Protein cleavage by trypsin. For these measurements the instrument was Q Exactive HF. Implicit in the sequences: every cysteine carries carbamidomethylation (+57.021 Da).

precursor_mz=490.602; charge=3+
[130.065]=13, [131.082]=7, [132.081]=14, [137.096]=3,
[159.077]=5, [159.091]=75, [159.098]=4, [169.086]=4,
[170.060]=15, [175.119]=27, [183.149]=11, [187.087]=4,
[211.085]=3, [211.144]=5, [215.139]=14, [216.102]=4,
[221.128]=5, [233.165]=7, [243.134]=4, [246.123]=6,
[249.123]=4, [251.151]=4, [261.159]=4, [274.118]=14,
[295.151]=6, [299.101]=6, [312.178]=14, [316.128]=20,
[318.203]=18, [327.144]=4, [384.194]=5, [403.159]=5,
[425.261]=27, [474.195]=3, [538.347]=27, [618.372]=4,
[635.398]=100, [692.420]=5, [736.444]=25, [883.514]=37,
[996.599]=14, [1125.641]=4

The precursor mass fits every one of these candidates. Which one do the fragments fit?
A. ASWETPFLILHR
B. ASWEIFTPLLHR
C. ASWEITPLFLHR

B

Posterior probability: 99%
Assignments: 175.119 y1+, 312.178 y2+, 425.261 y3+, 538.347 y4+, 635.398 y5+, 318.203 y5++, 736.444 y6+, 883.514 y7+, 996.599 y8+, 1125.641 y9+, 159.077 b2+, 474.195 b4+, 295.151 y2-NH3+, 618.372 y5-NH3+, 327.144 b3-H2O+, 131.082 a2+, 183.149 internal-PL-CO, 211.144 internal-PL, 215.139 internal-EI-CO, 221.128 internal-FT-CO, 233.165 internal-IF-CO, 243.134 internal-EI, 246.123 internal-SW-CO, 249.123 internal-FT, 251.151 internal-LH, 261.159 internal-IF, 274.118 internal-SW, 316.128 internal-WE, 403.159 internal-SWE, 159.091 imm(W)